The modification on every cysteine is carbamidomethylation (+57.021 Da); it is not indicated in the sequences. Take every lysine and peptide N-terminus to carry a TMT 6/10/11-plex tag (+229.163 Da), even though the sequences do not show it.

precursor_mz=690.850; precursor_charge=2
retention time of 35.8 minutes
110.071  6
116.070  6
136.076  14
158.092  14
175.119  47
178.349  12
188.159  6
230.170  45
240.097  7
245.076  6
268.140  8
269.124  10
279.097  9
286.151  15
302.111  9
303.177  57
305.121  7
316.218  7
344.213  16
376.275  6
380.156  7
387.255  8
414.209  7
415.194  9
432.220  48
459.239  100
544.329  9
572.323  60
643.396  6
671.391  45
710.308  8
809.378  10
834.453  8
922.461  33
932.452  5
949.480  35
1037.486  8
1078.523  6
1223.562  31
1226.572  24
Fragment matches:
175.12  y1 +R
303.18  y2 +Q
432.22  y3 +E
710.31  y5 +YD
809.38  y6 +V
922.46  y7 +I
1037.49  y8 +D
344.21  b1 +N
459.24  b2 +D
572.32  b3 +I
671.39  b4 +V
834.45  b5 +Y
949.48  b6 +D
1078.52  b7 +E
158.09  y1-NH3
286.15  y2-NH3
414.21  y3-H2O
415.19  y3-NH3
932.45  b6-NH3
316.22  a1
544.33  a3
643.40  a4
245.08  int DE
279.10  int YD
136.08  imm. Y
230.17  intact tag
Call: NDIVYDEQR
Match confidence: secure
Modified residues: only the fixed ones; Formula: C56[13C]4H94N15[15N]O21; Calculated monoisotopic mass: 1379.6884 Da; Matched intensity: 81%; Cleavages seen: 8 of 8; Organism: Mus musculus; Order taken from the database: none

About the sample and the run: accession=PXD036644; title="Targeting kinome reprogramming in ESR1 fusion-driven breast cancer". The study covers Homo sapiens and Mus musculus. Conditions of this sample: material: patient-derived xenograft tumor; clinical group: ER-positive breast cancer; fraction: 05. Digested with trypsin. The instrument was LTQ Orbitrap, and the fragmentation method was HCD.